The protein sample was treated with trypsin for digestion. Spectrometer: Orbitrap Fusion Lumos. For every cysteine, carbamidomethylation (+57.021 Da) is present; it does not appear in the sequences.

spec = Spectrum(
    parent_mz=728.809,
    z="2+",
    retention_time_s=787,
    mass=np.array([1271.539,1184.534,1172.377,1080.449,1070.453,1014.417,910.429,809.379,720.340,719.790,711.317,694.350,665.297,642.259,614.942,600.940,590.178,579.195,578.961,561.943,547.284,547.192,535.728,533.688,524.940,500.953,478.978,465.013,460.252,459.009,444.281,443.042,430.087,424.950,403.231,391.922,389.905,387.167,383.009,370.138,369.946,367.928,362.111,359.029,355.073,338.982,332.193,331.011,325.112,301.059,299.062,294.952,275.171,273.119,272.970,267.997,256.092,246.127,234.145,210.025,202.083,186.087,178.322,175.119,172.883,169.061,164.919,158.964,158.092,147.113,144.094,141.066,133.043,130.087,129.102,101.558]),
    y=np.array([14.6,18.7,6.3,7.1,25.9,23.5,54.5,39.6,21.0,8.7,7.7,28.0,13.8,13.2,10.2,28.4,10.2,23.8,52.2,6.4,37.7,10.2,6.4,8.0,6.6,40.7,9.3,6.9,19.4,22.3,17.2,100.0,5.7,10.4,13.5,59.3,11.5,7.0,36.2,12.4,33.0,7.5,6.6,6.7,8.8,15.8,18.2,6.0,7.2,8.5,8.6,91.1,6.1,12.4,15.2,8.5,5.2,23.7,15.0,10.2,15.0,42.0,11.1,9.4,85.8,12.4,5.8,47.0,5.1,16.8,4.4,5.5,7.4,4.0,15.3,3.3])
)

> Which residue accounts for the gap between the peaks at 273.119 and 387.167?
The match is asparagine (N): gap 114.048, residue mass 114.043.

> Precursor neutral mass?
Applying (m/z − 1.00728) × 2 yields 1455.603 Da.

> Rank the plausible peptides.
#1 ANSNCTDFSGAGQK [very strong]

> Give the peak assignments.
  129.102 y1-H2O
  130.087 y1-NH3
  133.043 immonium C(cam)
  147.113 y1
  158.092 a2
  169.061 b2-NH3
  186.087 b2
  256.092 b3-NH3
  273.119 b3
  275.171 y2
  332.193 y3
  362.111 internal SNC
  370.138 b4-NH3
  387.167 b4
  403.231 y4
  460.252 y5
  535.728 y10^2
  547.192 b5
  547.284 y6
  694.350 y7
  809.379 y8
  910.429 y9
  1070.453 y10
  1271.539 y12

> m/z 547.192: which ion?
m/z: 547.192 | Ion: b5 | Description: the first 5 residues (ANSNC), charge 1+

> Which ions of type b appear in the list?
b2, b3, b4 and b5.

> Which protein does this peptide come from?
LOW QUALITY PROTEIN: E3 SUMO-protein ligase RanBP2 (ranbp2.S, A0A8J0UNV9), residues 1790 to 1803; number of other genes with the same peptide: 1.

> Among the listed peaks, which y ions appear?
y1, y2, y3, y4, y5, y6, y7, y8, y9, y10 and y12.